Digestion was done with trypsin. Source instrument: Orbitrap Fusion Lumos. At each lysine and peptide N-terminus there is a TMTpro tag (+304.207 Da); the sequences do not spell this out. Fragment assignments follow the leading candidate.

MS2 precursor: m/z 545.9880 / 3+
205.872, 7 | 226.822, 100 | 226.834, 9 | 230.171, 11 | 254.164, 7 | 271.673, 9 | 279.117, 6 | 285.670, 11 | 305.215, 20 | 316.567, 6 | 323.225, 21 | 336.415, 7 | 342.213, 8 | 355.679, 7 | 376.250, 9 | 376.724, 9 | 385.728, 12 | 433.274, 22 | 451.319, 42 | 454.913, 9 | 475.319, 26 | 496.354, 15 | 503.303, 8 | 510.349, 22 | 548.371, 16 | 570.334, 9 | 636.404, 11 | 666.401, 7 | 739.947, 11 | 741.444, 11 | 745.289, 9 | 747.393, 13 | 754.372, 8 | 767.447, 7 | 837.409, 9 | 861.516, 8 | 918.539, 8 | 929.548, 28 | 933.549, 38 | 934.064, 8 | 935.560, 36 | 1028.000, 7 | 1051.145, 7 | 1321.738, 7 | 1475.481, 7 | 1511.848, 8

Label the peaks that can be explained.
451.319 -> y1 +K, 636.404 -> y3 +GQ, 767.447 -> y4 +M, 433.274 -> b1 +Q, 570.334 -> b2 +H, 285.670 -> b2++, 342.213 -> b3++ +L, 385.728 -> b4++ +S, 666.401 -> b3-NH3, 376.724 -> b4-H2O++, 305.215 -> cleaved tag

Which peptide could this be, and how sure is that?
QHLSVMGQK
Estimated confidence: almost certain
Could also be: -